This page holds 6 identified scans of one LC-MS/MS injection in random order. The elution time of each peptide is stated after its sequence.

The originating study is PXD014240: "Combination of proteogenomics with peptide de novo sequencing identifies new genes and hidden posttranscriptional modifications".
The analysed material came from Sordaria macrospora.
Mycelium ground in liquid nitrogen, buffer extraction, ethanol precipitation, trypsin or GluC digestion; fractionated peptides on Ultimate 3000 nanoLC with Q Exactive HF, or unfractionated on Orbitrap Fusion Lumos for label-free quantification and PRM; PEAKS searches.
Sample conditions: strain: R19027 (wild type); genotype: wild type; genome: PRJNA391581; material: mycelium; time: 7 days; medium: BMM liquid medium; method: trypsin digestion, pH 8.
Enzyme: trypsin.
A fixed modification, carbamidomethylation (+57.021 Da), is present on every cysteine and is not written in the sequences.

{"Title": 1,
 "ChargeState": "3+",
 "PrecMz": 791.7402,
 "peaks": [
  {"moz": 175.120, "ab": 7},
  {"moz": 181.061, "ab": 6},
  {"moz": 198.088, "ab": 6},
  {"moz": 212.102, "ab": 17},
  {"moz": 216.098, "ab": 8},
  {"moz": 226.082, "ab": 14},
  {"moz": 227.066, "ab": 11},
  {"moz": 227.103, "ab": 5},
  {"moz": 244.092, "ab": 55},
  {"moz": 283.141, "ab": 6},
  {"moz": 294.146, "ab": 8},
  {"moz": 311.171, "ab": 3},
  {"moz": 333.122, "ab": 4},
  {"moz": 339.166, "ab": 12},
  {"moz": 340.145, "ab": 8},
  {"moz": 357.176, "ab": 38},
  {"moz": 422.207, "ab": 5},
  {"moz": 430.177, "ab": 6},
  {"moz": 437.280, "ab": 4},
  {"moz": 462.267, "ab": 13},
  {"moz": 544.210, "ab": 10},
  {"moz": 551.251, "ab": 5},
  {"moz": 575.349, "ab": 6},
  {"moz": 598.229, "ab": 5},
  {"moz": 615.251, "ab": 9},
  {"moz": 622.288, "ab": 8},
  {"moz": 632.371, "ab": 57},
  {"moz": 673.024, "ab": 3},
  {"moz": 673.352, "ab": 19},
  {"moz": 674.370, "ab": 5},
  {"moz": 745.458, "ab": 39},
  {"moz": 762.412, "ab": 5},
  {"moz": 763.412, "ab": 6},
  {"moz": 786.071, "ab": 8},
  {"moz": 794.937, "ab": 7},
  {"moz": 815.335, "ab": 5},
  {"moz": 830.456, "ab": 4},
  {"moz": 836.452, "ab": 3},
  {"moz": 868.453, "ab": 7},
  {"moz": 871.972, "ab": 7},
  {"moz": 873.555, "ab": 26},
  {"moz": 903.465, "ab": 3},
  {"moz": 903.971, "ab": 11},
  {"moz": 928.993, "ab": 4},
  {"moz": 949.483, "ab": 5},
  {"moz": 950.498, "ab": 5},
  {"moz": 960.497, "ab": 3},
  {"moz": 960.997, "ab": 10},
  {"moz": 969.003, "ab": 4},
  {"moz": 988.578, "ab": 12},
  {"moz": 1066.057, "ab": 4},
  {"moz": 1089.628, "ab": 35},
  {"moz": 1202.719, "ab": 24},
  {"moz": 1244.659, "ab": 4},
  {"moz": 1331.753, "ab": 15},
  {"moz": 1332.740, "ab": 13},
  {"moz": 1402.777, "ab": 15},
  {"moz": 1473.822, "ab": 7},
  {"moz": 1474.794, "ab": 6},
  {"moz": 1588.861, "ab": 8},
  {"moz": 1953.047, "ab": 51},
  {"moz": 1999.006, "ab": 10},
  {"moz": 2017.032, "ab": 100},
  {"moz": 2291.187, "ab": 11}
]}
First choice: QDLPNAM(+15.99)NAAEITDKLGLSSLR - very strong, 99%
Matched peaks:
  175.120 y1
  212.102 internal PN
  216.098 a2
  226.082 b2-H2O
  227.066 b2-NH3
  244.092 b2
  283.141 internal PNA
  333.122 internal NAM(+15.99)
  339.166 b3-H2O
  340.145 b3-NH3
  357.176 b3
  430.177 internal PNAM(+15.99)
  437.280 y8++
  462.267 y4
  551.251 b5-NH3
  575.349 y5
  615.251 internal PNAM(+15.99)NA
  622.288 b6-NH3
  632.371 y6
  745.458 y7
  786.071 prec-NH3+++
  873.555 y8
  903.465 y17++
  960.497 y18++
  988.578 y9
  1089.628 y10
  1202.719 y11
  1331.753 y12
  1402.777 y13
  1473.822 y14
  1953.047 y19-CH4SO
  1999.006 b19
  2017.032 y19
RT: 67.9 min

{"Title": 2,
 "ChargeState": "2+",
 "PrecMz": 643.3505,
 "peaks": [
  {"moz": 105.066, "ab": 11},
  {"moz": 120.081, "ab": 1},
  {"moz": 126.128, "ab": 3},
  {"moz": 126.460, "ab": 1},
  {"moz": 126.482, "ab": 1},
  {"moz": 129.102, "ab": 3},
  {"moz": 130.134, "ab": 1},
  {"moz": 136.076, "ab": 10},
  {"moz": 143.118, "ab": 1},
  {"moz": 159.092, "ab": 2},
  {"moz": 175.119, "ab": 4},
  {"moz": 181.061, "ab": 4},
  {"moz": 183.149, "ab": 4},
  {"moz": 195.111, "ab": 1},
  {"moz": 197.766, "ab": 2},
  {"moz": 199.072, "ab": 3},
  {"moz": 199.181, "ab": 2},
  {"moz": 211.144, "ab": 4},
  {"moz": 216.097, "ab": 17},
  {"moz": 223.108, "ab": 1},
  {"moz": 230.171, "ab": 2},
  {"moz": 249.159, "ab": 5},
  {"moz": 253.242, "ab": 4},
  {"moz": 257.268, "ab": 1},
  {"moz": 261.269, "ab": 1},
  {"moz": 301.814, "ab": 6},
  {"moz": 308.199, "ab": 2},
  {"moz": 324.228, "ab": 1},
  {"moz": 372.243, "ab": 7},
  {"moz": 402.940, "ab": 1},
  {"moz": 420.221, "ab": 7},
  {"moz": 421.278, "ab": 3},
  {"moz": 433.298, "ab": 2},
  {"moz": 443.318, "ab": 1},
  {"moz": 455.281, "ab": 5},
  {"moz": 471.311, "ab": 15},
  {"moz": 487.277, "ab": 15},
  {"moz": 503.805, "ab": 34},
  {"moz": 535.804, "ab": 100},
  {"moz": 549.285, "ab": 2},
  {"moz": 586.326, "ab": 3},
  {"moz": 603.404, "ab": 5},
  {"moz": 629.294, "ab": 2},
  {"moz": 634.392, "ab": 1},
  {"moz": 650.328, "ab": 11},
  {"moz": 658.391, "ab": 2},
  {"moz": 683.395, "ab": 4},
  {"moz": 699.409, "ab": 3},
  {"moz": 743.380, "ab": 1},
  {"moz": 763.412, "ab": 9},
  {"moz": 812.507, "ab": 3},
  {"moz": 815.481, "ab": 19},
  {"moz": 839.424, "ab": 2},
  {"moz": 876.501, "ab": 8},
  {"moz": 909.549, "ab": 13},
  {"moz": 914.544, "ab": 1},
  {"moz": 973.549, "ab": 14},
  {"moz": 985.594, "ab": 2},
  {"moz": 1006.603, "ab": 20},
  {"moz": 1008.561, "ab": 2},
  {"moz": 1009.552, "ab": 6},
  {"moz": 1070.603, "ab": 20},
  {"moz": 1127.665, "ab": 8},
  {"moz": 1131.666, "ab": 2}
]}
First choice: SQPPLLTQM(+15.99)VR - very strong, 99%
Matched peaks:
  175.119 y1
  183.149 internal PL-CO
  195.111 internal PP
  199.072 b2-NH3
  211.144 internal PL
  216.097 b2
  308.199 internal PPL
  324.228 internal PLL
  421.278 internal PPLL
  455.281 y8-CH4SO++
  487.277 y8++
  503.805 y9-CH4SO++
  535.804 y9++
  549.285 y4
  586.326 y5-CH4SO
  650.328 y5
  699.409 y6-CH4SO
  763.412 y6
  876.501 y7
  909.549 y8-CH4SO
  973.549 y8
  1006.603 y9-CH4SO
  1070.603 y9
RT: 43.1 min

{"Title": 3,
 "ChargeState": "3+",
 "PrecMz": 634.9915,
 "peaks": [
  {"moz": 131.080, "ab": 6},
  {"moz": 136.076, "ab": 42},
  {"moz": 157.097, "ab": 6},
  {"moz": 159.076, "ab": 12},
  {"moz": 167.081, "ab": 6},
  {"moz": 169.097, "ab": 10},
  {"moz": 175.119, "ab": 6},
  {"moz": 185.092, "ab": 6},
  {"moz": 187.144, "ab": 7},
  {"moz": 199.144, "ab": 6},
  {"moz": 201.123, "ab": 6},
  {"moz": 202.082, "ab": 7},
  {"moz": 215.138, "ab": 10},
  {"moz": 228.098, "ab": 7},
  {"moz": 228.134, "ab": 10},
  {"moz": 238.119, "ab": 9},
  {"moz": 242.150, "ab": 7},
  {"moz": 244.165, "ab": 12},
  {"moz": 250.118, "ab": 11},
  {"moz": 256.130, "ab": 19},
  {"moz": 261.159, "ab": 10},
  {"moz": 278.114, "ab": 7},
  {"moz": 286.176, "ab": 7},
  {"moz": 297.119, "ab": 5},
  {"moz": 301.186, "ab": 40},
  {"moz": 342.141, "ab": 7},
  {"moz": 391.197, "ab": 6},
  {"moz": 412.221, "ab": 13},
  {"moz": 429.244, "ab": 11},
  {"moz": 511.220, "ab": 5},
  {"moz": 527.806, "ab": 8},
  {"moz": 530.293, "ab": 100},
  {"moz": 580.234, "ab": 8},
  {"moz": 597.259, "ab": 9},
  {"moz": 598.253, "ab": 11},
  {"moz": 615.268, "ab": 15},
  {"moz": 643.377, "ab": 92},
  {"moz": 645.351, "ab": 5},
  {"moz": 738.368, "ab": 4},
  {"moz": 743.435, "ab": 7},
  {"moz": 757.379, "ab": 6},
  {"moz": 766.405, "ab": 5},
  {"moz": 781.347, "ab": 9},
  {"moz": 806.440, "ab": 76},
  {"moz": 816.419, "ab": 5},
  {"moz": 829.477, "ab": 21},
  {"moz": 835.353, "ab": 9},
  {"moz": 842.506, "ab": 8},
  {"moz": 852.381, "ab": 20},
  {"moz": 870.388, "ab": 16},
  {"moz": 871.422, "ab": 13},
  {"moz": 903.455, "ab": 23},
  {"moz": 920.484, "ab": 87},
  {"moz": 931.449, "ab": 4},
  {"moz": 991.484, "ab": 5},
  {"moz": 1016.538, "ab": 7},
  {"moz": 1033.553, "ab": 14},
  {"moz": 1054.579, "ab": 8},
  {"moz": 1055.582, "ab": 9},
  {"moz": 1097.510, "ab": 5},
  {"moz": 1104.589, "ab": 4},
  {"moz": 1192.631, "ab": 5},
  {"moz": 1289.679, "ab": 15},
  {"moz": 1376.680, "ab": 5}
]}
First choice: GTSNPASPSALNYITQGPK - very strong, 99%
Matched peaks:
  131.080 a2
  136.076 imm Y
  157.097 internal SP-CO
  159.076 b2
  167.081 internal SP-H2O
  169.097 internal PA
  185.092 internal SP
  187.144 internal IT-CO
  202.082 internal SN
  215.138 internal IT
  228.098 b3-H2O
  228.134 internal LN
  238.119 internal PAS-H2O
  244.165 y2
  250.118 internal NY-CO
  256.130 internal PAS
  278.114 internal NY
  301.186 y3
  342.141 b4-H2O
  391.197 internal LNY
  412.221 y4-NH3
  429.244 y4
  511.220 b6-NH3
  530.293 y5
  597.259 b7-H2O
  598.253 b7-NH3
  615.268 b7
  643.377 y6
  781.347 b9-H2O
  806.440 y7
  852.381 b10-H2O
  870.388 b10
  903.455 y8-NH3
  920.484 y8
  1016.538 y9-NH3
  1033.553 y9
  1097.510 b12
  1104.589 y10
RT: 52.5 min

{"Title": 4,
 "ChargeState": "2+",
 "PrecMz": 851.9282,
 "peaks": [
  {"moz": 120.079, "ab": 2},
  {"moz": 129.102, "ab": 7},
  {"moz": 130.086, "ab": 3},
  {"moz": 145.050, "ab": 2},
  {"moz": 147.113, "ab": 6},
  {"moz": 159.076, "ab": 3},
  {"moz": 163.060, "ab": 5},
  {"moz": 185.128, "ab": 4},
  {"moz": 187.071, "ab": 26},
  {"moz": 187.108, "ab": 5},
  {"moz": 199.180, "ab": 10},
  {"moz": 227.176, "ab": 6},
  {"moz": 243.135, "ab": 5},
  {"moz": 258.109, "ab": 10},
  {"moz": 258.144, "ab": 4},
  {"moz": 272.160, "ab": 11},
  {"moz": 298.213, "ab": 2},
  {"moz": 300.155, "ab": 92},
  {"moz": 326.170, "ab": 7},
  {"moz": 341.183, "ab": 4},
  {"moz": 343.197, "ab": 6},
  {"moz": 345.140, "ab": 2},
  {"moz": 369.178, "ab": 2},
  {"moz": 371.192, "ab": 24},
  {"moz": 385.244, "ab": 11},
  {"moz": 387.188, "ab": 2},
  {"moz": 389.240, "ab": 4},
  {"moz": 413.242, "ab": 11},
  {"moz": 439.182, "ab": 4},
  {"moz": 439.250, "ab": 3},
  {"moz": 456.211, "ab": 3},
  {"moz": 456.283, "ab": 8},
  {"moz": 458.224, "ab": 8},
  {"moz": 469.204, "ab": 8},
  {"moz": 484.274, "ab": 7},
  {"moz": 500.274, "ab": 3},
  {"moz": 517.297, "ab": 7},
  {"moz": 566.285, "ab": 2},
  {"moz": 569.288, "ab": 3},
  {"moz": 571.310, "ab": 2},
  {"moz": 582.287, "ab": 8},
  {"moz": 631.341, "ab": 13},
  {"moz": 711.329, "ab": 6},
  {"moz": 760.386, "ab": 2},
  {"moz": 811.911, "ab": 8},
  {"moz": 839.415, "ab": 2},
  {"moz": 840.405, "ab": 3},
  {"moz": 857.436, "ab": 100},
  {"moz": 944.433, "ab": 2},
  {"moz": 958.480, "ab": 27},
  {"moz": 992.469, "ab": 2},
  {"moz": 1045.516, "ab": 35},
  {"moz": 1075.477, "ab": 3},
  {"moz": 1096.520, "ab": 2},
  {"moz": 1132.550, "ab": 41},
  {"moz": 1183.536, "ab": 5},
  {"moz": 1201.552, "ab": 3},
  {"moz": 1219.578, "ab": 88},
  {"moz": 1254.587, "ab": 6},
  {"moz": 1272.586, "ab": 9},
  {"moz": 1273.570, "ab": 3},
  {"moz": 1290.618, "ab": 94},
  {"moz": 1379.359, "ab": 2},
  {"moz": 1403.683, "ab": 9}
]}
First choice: GELIASSSTPENQIEK - very strong, 99%
Matched peaks:
  129.102 y1-H2O
  130.086 y1-NH3
  147.113 y1
  159.076 a2
  185.128 internal IA
  187.071 b2
  199.180 internal LI-CO
  227.176 internal LI
  243.135 internal EL
  258.144 y2-H2O
  272.160 a3
  298.213 internal LIA
  300.155 b3
  371.192 internal QIE
  385.244 a4
  389.240 y3
  413.242 b4
  456.283 a5
  469.204 internal PENQ
  484.274 b5
  500.274 y4-NH3
  517.297 y4
  571.310 b6
  582.287 internal PENQI
  631.341 y5
  711.329 internal PENQIE
  760.386 y6
  839.415 y7-H2O
  840.405 y7-NH3
  857.436 y7
  958.480 y8
  1045.516 y9
  1132.550 y10
  1201.552 y11-H2O
  1219.578 y11
  1290.618 y12
  1403.683 y13
RT: 35.1 min

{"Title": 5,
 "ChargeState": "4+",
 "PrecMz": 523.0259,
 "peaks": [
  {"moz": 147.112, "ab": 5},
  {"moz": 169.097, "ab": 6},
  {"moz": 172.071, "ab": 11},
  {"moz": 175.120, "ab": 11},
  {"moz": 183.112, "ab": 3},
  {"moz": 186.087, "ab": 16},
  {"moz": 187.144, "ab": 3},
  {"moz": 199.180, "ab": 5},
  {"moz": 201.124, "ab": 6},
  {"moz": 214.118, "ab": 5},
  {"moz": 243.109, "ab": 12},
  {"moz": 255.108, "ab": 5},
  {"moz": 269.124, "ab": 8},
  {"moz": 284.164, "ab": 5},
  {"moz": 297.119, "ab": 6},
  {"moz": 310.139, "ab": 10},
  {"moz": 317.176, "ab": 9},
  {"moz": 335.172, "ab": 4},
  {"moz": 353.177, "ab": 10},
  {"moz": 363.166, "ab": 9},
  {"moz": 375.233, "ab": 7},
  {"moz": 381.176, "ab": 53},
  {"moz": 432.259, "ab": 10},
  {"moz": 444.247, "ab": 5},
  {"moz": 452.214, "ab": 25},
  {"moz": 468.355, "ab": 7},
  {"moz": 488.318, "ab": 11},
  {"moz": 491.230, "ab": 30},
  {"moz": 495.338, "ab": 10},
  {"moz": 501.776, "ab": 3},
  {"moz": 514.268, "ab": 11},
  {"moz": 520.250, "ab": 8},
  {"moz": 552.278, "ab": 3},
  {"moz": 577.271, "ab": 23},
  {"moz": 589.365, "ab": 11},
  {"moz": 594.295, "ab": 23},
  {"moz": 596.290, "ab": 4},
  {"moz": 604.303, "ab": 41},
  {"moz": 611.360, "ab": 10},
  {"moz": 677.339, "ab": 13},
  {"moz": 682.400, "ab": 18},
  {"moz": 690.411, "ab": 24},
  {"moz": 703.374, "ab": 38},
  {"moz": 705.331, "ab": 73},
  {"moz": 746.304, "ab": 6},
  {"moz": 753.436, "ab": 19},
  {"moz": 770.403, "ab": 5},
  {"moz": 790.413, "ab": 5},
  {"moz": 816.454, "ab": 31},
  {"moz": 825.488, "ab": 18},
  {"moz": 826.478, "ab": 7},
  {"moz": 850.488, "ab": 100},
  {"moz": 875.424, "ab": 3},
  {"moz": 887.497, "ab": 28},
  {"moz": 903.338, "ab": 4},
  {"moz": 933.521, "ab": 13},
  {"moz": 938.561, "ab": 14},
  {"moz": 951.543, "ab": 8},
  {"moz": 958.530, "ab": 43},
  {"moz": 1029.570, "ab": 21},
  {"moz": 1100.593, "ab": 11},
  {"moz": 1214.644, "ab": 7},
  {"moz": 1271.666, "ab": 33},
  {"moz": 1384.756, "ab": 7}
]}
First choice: DRFTGQLGNAAAALVGDREK - very strong, 99%
Matched peaks:
  147.112 y1
  214.118 internal AAA
  243.109 internal GNA
  255.108 b2-NH3
  432.259 y3
  444.247 y8++
  520.250 b4
  577.271 b5
  604.303 y5
  677.339 a6
  703.374 y6
  705.331 b6
  816.454 y7
  875.424 b8
  887.497 y8
  958.530 y9
  1029.570 y10
  1100.593 y11
  1214.644 y12
  1271.666 y13
  1384.756 y14
Probable second peptide in the scan: KLLIGQDGILSTPAASHVIR, charge 4, m/z 523.06; its peaks: y1 175.120, b4 468.355, y5 611.360, y6 682.400, y7 753.436, y8 850.488, b9 938.561
RT: 52.7 min

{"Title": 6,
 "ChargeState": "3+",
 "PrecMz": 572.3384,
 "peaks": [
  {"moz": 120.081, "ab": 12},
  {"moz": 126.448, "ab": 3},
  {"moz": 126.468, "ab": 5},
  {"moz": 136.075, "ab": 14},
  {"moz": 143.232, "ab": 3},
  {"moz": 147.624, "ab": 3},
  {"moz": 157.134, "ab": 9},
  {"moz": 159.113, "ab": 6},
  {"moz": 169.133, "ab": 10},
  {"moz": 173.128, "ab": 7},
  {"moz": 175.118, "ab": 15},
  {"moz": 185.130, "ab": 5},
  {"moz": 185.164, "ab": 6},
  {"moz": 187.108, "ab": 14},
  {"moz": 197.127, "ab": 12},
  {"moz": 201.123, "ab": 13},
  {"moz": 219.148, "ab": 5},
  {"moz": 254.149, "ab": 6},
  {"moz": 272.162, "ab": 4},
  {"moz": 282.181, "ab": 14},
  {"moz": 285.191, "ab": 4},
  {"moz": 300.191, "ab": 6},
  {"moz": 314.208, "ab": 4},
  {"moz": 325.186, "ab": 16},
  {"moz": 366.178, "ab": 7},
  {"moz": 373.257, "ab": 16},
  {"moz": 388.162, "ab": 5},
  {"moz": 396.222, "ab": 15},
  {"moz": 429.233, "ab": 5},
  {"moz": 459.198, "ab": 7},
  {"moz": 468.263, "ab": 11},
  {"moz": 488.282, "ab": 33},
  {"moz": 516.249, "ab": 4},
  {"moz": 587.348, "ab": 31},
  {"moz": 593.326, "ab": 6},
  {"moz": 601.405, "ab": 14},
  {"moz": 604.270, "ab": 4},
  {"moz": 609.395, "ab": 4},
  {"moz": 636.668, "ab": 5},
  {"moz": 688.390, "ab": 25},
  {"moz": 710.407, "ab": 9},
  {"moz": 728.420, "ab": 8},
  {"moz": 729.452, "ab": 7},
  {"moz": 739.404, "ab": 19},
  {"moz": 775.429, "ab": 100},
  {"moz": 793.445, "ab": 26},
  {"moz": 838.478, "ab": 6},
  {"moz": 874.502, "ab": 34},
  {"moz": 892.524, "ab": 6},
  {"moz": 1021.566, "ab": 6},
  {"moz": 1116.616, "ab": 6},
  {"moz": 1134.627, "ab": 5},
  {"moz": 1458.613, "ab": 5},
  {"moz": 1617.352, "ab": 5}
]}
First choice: VSLIVDTLVSTVDVVR - very strong, 99%
Matched peaks:
  159.113 a2
  173.128 internal SL-CO
  175.118 y1
  187.108 b2
  201.123 internal SL
  282.181 b3-H2O
  300.191 b3
  314.208 internal SLI
  373.257 y3
  429.233 y8-NH3++
  488.282 y4
  587.348 y5
  593.326 y11-H2O++
  688.390 y6
  710.407 b7-H2O
  728.420 b7
  775.429 y7
  874.502 y8
RT: 94.1 min